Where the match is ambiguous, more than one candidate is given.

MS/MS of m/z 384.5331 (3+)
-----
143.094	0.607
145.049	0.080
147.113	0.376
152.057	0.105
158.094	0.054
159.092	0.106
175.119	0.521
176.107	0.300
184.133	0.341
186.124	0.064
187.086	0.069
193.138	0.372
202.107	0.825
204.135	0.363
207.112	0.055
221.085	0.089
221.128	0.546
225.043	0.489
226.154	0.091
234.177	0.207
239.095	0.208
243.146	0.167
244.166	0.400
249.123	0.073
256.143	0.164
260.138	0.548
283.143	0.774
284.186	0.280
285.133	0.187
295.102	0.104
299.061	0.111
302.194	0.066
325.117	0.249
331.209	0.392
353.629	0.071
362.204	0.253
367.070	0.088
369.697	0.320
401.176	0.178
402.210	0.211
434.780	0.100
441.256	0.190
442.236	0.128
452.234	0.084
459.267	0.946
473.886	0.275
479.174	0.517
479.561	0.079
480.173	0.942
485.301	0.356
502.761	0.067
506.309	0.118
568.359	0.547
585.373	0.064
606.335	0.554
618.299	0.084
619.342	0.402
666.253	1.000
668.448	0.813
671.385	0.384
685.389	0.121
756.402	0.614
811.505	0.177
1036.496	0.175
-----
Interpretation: FTFHSAVSAGK
Match confidence: confident, 99%
Other candidates: none in contention
Modifications: none; Calculated monoisotopic mass: 1150.5771 Da; Mass error: +0.3 ppm; Cleavages seen: 7 of 10; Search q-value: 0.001; Taxon: Caenorhabditis elegans; Observed mass: 1150.577 Da; Residues whose order the peaks leave open: S5-V7, S8-A9
What each peak is:
147.113 → y1
186.124 → y2-H2O
204.135 → y2
221.128 → a2
249.123 → b2
362.204 → y4
369.697 → y8-H2O^2
452.234 → y9^2
502.761 → y10^2
619.342 → y7
756.402 → y8

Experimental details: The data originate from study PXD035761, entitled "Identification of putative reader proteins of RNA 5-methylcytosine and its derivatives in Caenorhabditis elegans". The biological source of the sample is Caenorhabditis elegans. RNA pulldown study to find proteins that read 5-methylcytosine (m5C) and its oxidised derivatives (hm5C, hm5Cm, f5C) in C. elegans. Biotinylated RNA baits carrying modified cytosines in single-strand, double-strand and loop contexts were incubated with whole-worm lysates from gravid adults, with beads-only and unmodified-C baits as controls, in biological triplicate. Sample conditions: material: whole worm lysate, RNA bait pulldown; time: gravid adult; medium: NGM plates with E. coli HB101. The digestion used trypsin. Acquisition was done on Q Exactive. Note that fragments of known charge are reported as if singly charged.